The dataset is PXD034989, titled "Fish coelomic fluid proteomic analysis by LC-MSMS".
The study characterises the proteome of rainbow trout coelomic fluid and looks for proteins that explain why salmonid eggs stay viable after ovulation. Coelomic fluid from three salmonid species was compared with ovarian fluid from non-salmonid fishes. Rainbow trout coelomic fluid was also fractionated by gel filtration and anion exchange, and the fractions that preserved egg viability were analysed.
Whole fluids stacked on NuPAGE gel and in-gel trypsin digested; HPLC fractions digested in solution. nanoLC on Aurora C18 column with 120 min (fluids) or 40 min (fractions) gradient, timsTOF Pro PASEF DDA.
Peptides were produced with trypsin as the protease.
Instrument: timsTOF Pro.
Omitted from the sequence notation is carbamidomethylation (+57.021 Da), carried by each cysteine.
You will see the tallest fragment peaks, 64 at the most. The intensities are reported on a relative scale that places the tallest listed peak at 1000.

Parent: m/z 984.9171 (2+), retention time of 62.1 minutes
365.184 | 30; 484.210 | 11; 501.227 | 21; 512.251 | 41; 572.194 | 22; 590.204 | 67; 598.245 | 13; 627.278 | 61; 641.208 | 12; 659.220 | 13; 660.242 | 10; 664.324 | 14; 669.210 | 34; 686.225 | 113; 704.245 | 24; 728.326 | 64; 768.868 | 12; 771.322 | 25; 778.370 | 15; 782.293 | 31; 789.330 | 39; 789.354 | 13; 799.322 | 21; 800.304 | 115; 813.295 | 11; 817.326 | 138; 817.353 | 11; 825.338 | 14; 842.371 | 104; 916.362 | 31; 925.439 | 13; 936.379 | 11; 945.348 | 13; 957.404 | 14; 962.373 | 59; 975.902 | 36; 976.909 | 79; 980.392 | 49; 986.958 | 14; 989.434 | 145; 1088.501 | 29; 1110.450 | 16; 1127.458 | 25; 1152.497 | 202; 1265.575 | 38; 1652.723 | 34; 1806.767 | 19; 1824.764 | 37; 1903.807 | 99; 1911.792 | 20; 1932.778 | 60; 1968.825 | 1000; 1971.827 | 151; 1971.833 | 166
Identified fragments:
  365.18 y3 +AM(+15.99)K
  512.25 y4 +F
  627.28 y5 +D
  728.33 y6 +T
  842.37 y7 +N
  989.43 y8 +F
  1152.50 y9 +Y
  1265.58 y10 +I
  1652.72 y14
  1824.76 y16 +GD
  1911.79 y17 +S
  590.20 b7
  704.25 b8 +N
  817.33 b9 +I
  980.39 b10 +Y
  1127.46 b11 +F
  664.32 y6-CH4SO
  778.37 y7-CH4SO
  825.34 y7-NH3
  925.44 y8-CH4SO
  1088.50 y9-CH4SO
  1806.77 y16-H2O
  572.19 b7-H2O
  799.32 b9-H2O
  800.30 b9-NH3
  962.37 b10-H2O
  789.33 a9
  975.90 parent-H2O++
  1968.83 parent
Candidate sequences: {"GSGDTGDNIYFNTDFAM(+15.99)K": 0.99}
Formula: C84H121N21O32S
Calculated monoisotopic mass: 1967.8207 Da
Error: -0.5 ppm
Intensity explained: 72%
Observed mass: 1967.820 Da
Order not shown by the fragments: G3-D4, T5-D7, A16-K18